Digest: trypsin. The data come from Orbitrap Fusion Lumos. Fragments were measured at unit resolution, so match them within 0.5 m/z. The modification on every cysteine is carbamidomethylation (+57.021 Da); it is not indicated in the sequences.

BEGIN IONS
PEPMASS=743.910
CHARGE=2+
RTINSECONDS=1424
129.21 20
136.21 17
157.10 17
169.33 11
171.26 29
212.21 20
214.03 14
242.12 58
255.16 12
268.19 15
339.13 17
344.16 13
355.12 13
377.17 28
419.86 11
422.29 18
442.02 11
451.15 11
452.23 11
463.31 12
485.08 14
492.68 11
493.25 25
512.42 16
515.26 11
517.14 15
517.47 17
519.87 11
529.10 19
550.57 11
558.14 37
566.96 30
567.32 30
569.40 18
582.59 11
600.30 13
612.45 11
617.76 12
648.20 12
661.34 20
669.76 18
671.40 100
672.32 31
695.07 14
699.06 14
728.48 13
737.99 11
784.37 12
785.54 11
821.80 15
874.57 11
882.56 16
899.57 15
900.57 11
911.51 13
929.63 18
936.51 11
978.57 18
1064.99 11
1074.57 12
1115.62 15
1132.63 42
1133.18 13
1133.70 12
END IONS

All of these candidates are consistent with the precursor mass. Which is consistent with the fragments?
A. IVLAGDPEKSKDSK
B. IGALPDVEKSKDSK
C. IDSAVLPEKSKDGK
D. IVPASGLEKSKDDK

B, IGALPDVEKSKDSK.

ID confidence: 0.98
Matched peaks:
- b2, 171.26
- b3, 242.12
- b4, 355.12
- y10++, 566.96
- b6, 567.32
- y10, 1132.63